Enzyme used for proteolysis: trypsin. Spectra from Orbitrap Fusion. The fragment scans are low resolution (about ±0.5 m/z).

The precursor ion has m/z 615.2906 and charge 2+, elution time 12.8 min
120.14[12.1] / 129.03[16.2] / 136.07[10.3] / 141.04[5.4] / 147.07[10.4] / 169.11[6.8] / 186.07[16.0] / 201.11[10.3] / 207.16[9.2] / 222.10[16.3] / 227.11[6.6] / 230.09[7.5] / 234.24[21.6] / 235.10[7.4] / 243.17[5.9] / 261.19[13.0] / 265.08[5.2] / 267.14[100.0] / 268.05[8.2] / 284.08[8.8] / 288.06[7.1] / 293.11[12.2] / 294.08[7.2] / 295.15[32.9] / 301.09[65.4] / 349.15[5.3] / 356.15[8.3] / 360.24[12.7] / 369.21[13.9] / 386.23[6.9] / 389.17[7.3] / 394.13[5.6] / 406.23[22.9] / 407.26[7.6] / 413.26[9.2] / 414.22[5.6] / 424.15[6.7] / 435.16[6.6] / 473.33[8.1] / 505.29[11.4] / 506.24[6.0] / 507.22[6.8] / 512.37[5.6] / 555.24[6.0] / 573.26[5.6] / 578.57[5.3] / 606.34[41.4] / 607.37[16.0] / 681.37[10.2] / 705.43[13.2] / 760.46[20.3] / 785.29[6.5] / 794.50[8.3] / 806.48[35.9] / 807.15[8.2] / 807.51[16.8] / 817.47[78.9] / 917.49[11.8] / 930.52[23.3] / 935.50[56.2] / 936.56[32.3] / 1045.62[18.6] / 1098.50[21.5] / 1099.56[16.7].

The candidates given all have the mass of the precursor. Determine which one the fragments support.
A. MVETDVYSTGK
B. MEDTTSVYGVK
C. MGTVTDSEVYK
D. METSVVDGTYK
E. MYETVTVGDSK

Chosen: E (MYETVTVGDSK).

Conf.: 99%
Labelled peaks: a2+ = 267.14, y9+ = 935.50, y8+ = 806.48, b2+ = 295.15, y9+ M+1 = 936.56, y4+ = 406.23, y2+ = 234.24, y10+ = 1098.50, y10+ M+1 = 1099.56, y7+ = 705.43, y9-H2O+ = 917.49, y5+ = 505.29, y1+ = 147.07, immonium Y = 136.07, y4+ M+1 = 407.26, y4-NH3+ = 389.17, b4-H2O+ = 507.22, b3+ = 424.15, y3+ = 349.15